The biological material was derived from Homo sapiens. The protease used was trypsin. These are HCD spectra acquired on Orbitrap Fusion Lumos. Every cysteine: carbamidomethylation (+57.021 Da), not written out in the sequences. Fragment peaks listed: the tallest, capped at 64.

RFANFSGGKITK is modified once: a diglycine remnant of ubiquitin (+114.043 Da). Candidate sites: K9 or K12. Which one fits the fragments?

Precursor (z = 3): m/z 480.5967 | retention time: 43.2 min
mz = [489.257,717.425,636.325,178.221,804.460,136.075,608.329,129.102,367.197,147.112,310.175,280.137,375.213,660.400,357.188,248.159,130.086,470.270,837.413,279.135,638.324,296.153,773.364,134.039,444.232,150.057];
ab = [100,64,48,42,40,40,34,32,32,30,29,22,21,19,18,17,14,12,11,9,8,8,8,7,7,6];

Answer: K9 (RFANFSGGK(+114.04)ITK). The signal assigned to y1 at 147.112 and y2 at 248.159 is compatible with K9 and not with K12.

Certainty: 99%
Fragment matches: {"129.102": "y1-H2O", "130.086": "y1-NH3", "147.112": "y1", "248.159": "y2", "357.188": "int GGK(+114.04)", "375.213": "b3", "470.270": "int GGK(+114.04)I", "489.257": "b4", "608.329": "a5", "636.325": "b5", "638.324": "b11-H2O²⁺", "660.400": "y5", "717.425": "y6", "804.460": "y7", "837.413": "b8"}